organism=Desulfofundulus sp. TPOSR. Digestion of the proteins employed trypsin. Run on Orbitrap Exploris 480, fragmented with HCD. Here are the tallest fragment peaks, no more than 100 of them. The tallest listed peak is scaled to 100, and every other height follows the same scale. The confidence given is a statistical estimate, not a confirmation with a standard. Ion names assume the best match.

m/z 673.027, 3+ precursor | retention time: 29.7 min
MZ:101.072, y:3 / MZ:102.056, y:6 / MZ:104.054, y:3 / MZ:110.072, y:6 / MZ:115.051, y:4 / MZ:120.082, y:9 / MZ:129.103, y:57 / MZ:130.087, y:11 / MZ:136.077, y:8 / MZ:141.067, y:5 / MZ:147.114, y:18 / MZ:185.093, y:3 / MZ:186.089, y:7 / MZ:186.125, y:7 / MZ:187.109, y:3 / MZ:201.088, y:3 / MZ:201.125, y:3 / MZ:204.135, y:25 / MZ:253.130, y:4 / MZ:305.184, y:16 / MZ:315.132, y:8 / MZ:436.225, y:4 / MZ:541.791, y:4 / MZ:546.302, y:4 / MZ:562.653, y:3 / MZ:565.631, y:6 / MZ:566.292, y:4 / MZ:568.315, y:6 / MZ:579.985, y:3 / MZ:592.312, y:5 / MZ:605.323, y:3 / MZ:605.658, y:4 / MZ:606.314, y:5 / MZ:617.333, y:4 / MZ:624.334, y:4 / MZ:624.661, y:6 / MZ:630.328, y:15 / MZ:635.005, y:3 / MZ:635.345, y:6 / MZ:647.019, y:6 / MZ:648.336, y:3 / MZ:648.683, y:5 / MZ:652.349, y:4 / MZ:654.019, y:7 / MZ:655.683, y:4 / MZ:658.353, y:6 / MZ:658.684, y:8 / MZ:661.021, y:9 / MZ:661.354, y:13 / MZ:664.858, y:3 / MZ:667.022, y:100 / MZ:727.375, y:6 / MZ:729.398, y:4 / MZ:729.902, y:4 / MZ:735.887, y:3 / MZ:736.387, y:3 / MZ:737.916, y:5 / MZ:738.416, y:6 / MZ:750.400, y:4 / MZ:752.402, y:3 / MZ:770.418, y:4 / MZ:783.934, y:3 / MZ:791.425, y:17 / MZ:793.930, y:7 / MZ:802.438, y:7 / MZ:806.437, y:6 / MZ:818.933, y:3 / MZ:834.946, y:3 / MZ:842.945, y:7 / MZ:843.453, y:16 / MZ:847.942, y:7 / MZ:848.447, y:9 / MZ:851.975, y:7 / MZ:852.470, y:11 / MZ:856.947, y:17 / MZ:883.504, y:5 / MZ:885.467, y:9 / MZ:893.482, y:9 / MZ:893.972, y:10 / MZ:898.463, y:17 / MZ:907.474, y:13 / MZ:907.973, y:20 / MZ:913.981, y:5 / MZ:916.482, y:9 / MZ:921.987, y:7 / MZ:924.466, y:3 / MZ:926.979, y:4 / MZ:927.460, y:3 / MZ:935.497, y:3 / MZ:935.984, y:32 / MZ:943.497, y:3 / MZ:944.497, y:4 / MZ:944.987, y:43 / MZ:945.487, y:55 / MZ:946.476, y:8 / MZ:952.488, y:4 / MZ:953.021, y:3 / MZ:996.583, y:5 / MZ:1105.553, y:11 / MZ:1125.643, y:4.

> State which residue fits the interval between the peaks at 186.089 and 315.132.
The residue mass of glutamate (E) is 129.043, which matches the gap of 129.043.

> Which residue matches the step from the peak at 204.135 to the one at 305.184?
The gap is 101.049, which matches threonine (T), residue mass 101.048.

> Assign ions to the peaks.
| m/z | ion |
|---|---|
| 147.114 | y1 +K |
| 204.135 | y2 +G |
| 305.184 | y3 +T |
| 436.225 | y4 +M |
| 935.497 | y8 |
| 546.302 | y9++ +R |
| 737.916 | y12++ +NLR |
| 802.438 | y13++ +E |
| 851.975 | y14++ +V |
| 654.019 | y17+++ +GAE |
| 115.051 | b2 +GG |
| 186.089 | b3 +A |
| 315.132 | b4 +E |
| 541.791 | b10++ |
| 606.314 | b11++ +E |
| 727.375 | b13++ +LE |
| 791.425 | b14++ +K |
| 856.947 | b15++ +M |
| 907.474 | b16++ +T |
| 935.984 | b17++ +G |
| 129.103 | y1-H2O |
| 130.087 | y1-NH3 |
| 186.125 | y2-H2O |
| 187.109 | y2-NH3 |
| 729.398 | y12-NH3++ |
| 793.930 | y13-NH3++ |
| 843.453 | y14-NH3++ |
| 907.973 | y15-NH3++ |
| 943.497 | y16-NH3++ |
| 847.942 | b15-H2O++ |
| 898.463 | b16-H2O++ |
| 926.979 | b17-H2O++ |
| 927.460 | b17-NH3++ |
| 667.022 | precursor-H2O+++ |
| 201.088 | int(AE) |
| 102.056 | imm. E |
| 104.054 | imm. M |
| 729.902 | y12-NH3++ 13C |
| 738.416 | y12++ 13C |
| 848.447 | b15-H2O++ 13C |
| 852.470 | y14++ 13C |

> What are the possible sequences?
{"GGAEVENLRRELEKMTGK": "confident"}